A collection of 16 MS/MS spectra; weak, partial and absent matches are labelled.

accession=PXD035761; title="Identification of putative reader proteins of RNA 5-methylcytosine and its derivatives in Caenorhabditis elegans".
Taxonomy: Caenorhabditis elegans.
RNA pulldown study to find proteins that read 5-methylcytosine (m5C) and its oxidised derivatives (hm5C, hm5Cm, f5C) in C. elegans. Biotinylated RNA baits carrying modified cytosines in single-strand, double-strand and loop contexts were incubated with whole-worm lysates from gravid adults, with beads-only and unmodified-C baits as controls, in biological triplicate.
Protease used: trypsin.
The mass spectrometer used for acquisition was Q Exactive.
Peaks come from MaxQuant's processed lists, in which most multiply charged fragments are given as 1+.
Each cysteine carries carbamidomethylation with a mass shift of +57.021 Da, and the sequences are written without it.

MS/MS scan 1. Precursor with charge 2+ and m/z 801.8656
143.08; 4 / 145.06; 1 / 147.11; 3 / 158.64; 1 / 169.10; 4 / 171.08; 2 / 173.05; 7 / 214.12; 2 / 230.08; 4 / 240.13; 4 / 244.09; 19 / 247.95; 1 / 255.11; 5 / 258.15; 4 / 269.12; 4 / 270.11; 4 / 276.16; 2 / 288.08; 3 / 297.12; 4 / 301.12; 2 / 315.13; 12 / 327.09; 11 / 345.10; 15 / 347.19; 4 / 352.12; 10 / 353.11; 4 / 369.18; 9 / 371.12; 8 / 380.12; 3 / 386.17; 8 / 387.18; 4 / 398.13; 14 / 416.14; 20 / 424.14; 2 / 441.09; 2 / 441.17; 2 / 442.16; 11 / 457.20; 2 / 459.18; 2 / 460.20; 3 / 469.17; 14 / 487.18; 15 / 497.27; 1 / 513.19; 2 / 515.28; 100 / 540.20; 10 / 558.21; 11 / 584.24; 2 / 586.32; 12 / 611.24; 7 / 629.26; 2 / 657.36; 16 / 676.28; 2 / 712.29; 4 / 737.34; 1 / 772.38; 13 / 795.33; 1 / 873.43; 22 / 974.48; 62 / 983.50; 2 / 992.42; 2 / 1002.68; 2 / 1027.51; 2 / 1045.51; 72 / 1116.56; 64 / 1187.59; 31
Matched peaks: y1 147.11; y2 276.16; y3 347.19; y5 515.28; y6 586.32; y7 657.36; y8 772.38; y9 873.43; y10 974.48; y11 1045.51; y12 1116.56; y13 1187.59; b2 173.05; b3 230.08; b4 345.10; b5 416.14; b6 487.18; b7 558.21; b8 629.26; y2-H2O 258.15; y5-H2O 497.27; y11-H2O 1027.51; b4-H2O 327.09; b5-H2O 398.13; b6-H2O 469.17; b7-H2O 540.20; b8-H2O 611.24; b9-H2O 712.29; a2 145.06; a6 459.18; AA internal 143.08; AP internal 169.10; AAA internal 214.12; AAP internal 240.13; GDA internal 244.09; DGD internal 288.08; GDAA internal 315.13; PAAE internal 369.18
Match: GDGDAAAATTDAAPAAEK
Match probability: 99%
Theoretical neutral mass: 1601.7169 Da
Mass error: -0.2 ppm
Matched intensity: 86%
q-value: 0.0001
Source protein: CSD domain-containing protein (cey-4, G5EDV3)
Order not shown by the fragments: G1-D2, P14-A15

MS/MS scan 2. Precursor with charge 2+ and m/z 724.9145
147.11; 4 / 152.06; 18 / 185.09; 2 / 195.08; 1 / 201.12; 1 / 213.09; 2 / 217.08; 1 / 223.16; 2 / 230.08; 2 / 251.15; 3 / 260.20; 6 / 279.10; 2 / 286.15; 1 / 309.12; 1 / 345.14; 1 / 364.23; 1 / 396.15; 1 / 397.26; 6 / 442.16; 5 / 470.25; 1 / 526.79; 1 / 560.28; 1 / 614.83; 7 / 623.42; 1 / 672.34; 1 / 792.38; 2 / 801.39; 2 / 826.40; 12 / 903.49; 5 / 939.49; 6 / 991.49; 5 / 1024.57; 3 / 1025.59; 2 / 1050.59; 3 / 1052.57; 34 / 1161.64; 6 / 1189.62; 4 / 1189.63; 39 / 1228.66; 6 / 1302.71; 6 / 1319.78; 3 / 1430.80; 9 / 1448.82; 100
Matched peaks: y1 147.11; y2 260.20; y3 397.26; y5 623.42; y10 1050.59; y12 1319.78; b2 286.15; b8 826.40; b9 939.49; b9²⁺ 470.25; b10 1052.57; b10²⁺ 526.79; b11 1189.63; b12 1302.71; a11 1161.64; precursor 1448.82; IIH internal 364.23
Match: ERLPGASDIIHIK
Match probability: 99%
Theoretical neutral mass: 1447.8147 Da
Mass error: -0.2 ppm
Matched intensity: 72%
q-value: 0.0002
Source protein: Small ribosomal subunit protein eS4 (rps-4, Q9N3X2)
Order not shown by the fragments: P4-D8

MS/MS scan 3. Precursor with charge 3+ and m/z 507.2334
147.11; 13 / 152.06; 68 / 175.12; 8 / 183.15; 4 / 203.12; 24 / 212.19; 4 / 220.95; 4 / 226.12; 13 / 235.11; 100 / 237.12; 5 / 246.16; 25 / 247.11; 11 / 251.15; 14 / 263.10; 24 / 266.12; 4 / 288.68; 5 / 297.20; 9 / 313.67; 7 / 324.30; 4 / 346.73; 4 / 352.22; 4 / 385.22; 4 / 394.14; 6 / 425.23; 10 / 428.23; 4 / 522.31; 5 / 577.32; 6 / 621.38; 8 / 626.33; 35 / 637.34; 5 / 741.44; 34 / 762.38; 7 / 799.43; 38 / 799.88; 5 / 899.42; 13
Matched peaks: y1 147.11; y4 428.23; y6 626.33; y6²⁺ 313.67; y9 899.42; b2 263.10; b3 394.14; a2 235.11
Match: DFMVQTGDPTHSGK
Match probability: 90%
Theoretical neutral mass: 1518.6773 Da
Mass error: +0.7 ppm
Matched intensity: 38%
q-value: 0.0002
Source protein: Peptidyl-prolyl cis-trans isomerase 10 (cyn-10, P52017)
Order not shown by the fragments: D1-F2, V4-Q5, T6-D8, P9-T10, H11-G13

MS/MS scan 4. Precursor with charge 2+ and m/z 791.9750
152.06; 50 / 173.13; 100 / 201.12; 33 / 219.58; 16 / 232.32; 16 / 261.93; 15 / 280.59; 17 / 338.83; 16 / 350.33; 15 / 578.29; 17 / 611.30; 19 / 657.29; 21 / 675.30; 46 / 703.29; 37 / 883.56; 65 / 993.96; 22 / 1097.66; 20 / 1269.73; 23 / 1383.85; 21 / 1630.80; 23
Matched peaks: y8 883.56; y10 1097.66; y12 1269.73; b2 201.12; a2 173.13
Match: SILTADVPQIIALTK
Match probability: 90%
Theoretical neutral mass: 1581.9342 Da
Mass error: +0.8 ppm
Matched intensity: 41%
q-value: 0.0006
Source protein: Replication factor C subunit 4 (rfc-4, P53016)
Order not shown by the fragments: S1-I2, T4-A5, D6-V7, P8-K15

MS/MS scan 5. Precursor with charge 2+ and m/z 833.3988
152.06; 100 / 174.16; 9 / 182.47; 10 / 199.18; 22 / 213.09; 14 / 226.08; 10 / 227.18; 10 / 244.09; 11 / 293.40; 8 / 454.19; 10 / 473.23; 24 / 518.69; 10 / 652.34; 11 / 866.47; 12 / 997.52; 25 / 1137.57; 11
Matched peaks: y5 652.34; y7 866.47; y8 997.52; b2 244.09; b2-H2O 226.08
Match: ENPDNVMTLLYSNR
Match probability: 90%
Theoretical neutral mass: 1664.7828 Da
Mass error: +0.1 ppm
Matched intensity: 23%
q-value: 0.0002
Source protein: Translation initiation factor eIF2B subunit epsilon (eif-2bepsilon, Q18994)
Order not shown by the fragments: E1-N2, P3-V6, T8-L9, L10-R14

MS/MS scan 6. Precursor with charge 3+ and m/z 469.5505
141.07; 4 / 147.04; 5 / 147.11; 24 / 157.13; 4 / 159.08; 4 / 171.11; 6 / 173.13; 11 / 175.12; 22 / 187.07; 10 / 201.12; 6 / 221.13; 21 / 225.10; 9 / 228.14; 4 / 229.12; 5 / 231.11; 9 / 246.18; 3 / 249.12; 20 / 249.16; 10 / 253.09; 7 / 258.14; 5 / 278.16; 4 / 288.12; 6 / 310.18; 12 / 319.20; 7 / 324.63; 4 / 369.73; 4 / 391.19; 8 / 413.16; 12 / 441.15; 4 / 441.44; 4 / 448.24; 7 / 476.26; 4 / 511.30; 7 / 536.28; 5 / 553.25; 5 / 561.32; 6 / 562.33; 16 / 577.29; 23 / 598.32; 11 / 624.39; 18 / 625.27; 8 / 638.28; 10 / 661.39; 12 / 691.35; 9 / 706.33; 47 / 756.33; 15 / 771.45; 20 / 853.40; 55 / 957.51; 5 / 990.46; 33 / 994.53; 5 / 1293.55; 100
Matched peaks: y1 175.12; y3 391.19; y5 577.29; y6 706.33; y7 853.40; y8 990.46; y9²⁺ 553.25; y11 1293.55; b2 171.11; y11-H2O²⁺ 638.28; DH-CO internal 225.10; DH internal 253.09; GMDH internal 441.15
Match: IGMDHFESVSER
Match probability: 99%
Theoretical neutral mass: 1405.6296 Da
Mass error: +0.0 ppm
Matched intensity: 49%
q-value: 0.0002
Source protein: PIN domain-containing protein (smg-6, Q9BL68)
Order not shown by the fragments: S8-V9, S10-E11

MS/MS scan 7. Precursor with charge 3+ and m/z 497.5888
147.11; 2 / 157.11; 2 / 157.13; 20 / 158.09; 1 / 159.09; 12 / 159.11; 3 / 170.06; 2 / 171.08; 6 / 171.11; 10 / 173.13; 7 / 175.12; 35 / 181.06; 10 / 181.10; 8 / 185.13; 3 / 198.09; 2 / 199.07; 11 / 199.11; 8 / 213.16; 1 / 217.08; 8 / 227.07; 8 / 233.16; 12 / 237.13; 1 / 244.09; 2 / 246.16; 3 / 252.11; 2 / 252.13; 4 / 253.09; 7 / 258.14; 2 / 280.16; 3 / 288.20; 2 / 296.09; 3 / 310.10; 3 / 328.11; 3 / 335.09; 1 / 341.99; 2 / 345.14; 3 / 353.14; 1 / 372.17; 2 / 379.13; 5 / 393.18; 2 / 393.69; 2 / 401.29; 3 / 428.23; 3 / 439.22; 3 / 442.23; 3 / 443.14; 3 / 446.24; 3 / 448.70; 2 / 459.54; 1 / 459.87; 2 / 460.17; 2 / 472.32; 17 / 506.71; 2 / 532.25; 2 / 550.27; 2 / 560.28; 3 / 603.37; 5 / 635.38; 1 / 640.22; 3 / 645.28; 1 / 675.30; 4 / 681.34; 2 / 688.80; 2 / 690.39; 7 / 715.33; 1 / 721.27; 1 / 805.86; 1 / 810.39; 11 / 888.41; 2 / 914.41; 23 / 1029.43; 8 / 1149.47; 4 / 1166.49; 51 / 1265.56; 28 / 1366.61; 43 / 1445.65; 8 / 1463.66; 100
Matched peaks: y1 175.12; y2 288.20; y3 401.29; y4 472.32; y5 603.37; y6 690.39; b4 442.23; b8 888.41; y1-H2O 157.11; y1-NH3 158.09; b2-NH3 199.11
Match: KSPETEESMALLR
Match probability: 90%
Theoretical neutral mass: 1489.7446 Da
Mass error: -0.0 ppm
Matched intensity: 15%
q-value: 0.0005
Source protein: histone acetyltransferase (pcaf-1, Q9N3S7)
Order not shown by the fragments: K1-E4, T5-E7

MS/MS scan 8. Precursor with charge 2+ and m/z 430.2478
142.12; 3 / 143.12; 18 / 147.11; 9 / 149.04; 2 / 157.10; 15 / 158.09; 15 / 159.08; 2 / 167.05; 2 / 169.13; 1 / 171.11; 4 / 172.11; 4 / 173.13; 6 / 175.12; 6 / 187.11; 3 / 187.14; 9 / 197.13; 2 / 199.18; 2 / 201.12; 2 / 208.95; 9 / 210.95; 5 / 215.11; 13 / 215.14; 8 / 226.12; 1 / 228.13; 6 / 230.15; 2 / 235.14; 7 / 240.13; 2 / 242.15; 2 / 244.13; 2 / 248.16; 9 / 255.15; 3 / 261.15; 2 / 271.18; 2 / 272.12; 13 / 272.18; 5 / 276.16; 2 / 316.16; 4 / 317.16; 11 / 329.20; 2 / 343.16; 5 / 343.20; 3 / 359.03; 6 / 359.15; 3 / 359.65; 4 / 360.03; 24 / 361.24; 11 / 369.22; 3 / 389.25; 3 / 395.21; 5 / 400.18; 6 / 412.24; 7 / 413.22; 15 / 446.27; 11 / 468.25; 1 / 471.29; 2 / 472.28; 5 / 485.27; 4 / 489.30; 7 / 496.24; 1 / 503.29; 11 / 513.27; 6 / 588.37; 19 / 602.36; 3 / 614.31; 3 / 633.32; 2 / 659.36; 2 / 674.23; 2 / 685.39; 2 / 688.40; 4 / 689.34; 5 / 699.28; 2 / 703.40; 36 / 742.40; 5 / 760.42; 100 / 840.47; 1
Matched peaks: y1 147.11; y2 248.16; y3 361.24; y4 489.30; y5 588.37; y6 703.40; y7 760.42; b2 157.10; b3 272.12; y2-H2O 230.15; y4-H2O 471.29; y4-NH3 472.28; y6-H2O 685.39; y6-H2O²⁺ 343.20; a3 244.13; LT-CO internal 187.14; LT-H2O internal 197.13; LT internal 215.14; VQ internal 228.13; QL internal 242.15; DVQ internal 343.16; GDVQ internal 400.18
Match: VGDVQLTK
Match probability: 99%
Theoretical neutral mass: 858.4811 Da
Mass error: -0.0 ppm
Matched intensity: 50%
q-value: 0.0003
Source protein: Sas10 C-terminal domain-containing protein (CELE_T01B7.5, Q22046)
Order not shown by the fragments: none

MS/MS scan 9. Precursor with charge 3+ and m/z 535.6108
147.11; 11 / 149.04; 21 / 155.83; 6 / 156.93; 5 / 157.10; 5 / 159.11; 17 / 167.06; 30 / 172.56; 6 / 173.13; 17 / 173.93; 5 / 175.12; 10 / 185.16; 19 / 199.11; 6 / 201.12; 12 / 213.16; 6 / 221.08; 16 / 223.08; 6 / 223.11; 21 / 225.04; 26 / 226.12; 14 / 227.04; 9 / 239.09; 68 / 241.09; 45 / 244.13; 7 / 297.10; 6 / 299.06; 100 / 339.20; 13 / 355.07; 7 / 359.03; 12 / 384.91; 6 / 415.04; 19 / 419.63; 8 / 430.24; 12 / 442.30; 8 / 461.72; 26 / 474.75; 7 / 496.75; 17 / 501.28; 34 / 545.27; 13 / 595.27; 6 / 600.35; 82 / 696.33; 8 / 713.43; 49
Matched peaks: y1 175.12; b4 430.24; b6 600.35; b7 713.43; a2 159.11
Match: VSSRGLINCSENIR
Match probability: 90%
Theoretical neutral mass: 1603.8100 Da
Mass error: +0.3 ppm
Matched intensity: 21%
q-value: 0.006
Source protein: Probable ATP-dependent RNA helicase DHX35 homolog (ddx-35, Q9BKQ8)
Order not shown by the fragments: V1-R4, G5-L6, N8-I13

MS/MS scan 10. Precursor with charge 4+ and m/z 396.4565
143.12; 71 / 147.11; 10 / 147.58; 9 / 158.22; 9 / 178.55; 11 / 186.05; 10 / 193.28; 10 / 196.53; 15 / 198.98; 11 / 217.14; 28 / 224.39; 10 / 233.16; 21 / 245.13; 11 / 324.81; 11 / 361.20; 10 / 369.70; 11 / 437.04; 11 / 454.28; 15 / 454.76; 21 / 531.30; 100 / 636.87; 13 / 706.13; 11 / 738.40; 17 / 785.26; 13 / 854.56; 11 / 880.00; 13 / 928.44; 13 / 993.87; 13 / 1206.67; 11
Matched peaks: y1 147.11; y4 454.28; y6 738.40; y6²⁺ 369.70; y8²⁺ 454.76; b2 245.13; a2 217.14
Match: MLDDTVAVFHLGHK
Match probability: 90%
Theoretical neutral mass: 1581.7973 Da
Mass error: -0.3 ppm
Matched intensity: 22%
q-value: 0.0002
Source protein: Moesin/ezrin/radixin homolog 1 (frm-3, O17905)
Order not shown by the fragments: M1-L2, D3-V6, A7-V8, F9-H10, L11-H13

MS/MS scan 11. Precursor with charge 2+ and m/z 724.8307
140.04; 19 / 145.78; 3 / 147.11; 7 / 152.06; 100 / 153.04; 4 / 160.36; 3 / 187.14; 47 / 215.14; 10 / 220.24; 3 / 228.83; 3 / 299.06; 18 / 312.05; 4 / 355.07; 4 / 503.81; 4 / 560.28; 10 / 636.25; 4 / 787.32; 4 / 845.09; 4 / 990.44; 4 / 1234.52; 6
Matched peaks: y1 147.11; y8 990.44; y10 1234.52; b2 215.14; a2 187.14
Match: TLEDGEQDEWVK
Match probability: 90%
Theoretical neutral mass: 1447.6467 Da
Mass error: +0.1 ppm
Matched intensity: 29%
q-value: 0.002
Source protein: Protein strawberry notch homolog (let-765, O01737)
Order not shown by the fragments: T1-L2, E3-D4, G5-V11

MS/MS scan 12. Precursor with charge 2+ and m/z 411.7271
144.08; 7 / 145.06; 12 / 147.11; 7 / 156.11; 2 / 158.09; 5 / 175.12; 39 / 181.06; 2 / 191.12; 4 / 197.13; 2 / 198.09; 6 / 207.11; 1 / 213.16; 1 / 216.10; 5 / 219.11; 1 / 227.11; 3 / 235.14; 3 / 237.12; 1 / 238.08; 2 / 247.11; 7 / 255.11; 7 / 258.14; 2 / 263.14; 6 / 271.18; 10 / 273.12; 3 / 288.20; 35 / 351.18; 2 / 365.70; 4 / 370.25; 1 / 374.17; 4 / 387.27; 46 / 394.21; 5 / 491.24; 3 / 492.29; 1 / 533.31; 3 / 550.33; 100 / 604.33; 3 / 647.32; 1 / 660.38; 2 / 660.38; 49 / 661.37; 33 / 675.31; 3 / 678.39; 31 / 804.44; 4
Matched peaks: y1 175.12; y2 288.20; y3 387.27; y4 550.33; y5 678.39; b2 145.06; b3 273.12; y1-NH3 158.09; y2-NH3 271.18; y3-NH3 370.25; y4-NH3 533.31; y5-NH3 661.37; b3-H2O 255.11; SQ-H2O internal 198.09; VL internal 213.16; SQ internal 216.10
Match: GSQYVLR
Match probability: 99%
Theoretical neutral mass: 821.4396 Da
Mass error: +0.1 ppm
Matched intensity: 72%
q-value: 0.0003
Source protein: Acyl-CoA dehydrogenase family member 11 (acds-10, O01590)
Order not shown by the fragments: G1-S2

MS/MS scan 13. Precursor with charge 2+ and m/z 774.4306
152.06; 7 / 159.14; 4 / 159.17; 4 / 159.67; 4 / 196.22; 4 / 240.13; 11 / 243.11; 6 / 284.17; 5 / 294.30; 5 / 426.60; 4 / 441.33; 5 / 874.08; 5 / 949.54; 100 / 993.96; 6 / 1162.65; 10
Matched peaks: y2 284.17; y8 949.54; y10 1162.65; b3-H2O 240.13; QN internal 243.11
Match: GTVQNVPDIIQVHK
Match probability: 60%
Other candidates: anything else (confidence 40%)

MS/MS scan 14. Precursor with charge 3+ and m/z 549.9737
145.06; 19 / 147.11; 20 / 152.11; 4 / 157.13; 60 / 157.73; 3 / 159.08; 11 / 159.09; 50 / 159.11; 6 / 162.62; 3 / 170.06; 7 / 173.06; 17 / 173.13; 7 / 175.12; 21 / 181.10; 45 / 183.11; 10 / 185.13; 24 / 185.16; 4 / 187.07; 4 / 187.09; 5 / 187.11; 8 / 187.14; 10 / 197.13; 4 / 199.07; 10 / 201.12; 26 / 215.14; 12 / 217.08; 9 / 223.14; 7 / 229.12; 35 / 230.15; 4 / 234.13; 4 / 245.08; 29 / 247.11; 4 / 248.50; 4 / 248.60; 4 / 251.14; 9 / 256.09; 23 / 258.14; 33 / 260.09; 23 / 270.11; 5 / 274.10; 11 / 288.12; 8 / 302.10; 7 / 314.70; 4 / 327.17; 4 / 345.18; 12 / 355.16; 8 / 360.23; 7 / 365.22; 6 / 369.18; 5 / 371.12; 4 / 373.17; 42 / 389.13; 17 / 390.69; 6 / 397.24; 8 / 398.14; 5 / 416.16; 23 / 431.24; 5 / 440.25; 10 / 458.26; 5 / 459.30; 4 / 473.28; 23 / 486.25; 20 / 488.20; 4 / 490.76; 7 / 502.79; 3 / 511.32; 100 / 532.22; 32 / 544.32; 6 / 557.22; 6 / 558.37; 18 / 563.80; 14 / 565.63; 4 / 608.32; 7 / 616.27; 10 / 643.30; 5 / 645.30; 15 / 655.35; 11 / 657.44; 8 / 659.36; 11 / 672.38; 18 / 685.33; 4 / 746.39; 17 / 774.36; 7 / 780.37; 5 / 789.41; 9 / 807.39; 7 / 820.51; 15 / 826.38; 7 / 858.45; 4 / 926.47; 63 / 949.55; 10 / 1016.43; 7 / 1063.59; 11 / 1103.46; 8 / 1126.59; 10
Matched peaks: y1 147.11; y3 360.23; y4 459.30; y5 558.37; y6 657.44; y7 820.51; y8 949.55; y9 1063.59; b2 185.13; a2 157.13
Match: ALGETLNEYVVVGRK
Match probability: 90%
Theoretical neutral mass: 1646.8992 Da
Mass error: +0.1 ppm
Matched intensity: 14%
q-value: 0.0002
Source protein: Large ribosomal subunit protein eL20 (rpl-18A, O44480)
Order not shown by the fragments: A1-L2, G3-L6, G13-R14

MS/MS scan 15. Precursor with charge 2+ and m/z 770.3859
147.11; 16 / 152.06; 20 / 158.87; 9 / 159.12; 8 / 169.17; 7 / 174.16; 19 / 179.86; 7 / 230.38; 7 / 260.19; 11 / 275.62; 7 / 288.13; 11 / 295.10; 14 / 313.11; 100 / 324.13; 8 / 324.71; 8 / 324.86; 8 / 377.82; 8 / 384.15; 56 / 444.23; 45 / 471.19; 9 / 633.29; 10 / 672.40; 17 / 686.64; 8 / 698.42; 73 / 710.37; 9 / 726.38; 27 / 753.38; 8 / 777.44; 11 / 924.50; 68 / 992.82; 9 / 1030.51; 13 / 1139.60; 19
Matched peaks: y1 147.11; y2 260.19; y7 777.44; y8 924.50; y10 1139.60; b3-NH3 313.11; b4-NH3 384.15; b5-NH3 471.19
Match: QSNASQFDTSTILK
Match probability: 90%
Theoretical neutral mass: 1538.7577 Da
Mass error: -0.3 ppm
Matched intensity: 45%
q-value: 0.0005
Source protein: CUE domain-containing protein (CELE_Y71F9AL.9, Q9N4I3)
Order not shown by the fragments: Q1-A4, S5-Q6, D8-I12

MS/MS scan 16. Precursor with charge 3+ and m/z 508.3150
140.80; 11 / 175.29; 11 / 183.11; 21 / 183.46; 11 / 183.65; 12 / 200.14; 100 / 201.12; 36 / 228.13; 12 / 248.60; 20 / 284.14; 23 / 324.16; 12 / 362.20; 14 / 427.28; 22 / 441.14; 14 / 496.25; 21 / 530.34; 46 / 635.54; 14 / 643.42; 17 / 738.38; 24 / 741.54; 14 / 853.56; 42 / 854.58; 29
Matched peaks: y5 530.34; y6 643.42; y8 853.56; y8²⁺ 427.28; b2 228.13; a2 200.14; LS-H2O internal 183.11; LS internal 201.12
Match: NLSLIEPLIGGIRK
Match probability: 90%
Theoretical neutral mass: 1521.9243 Da
Mass error: -0.7 ppm
Matched intensity: 56%
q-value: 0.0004
Source protein: MMS19 nucleotide excision repair protein (mms-19, O76384)
Order not shown by the fragments: N1-L2, S3-E6, P7-L8, G10-K14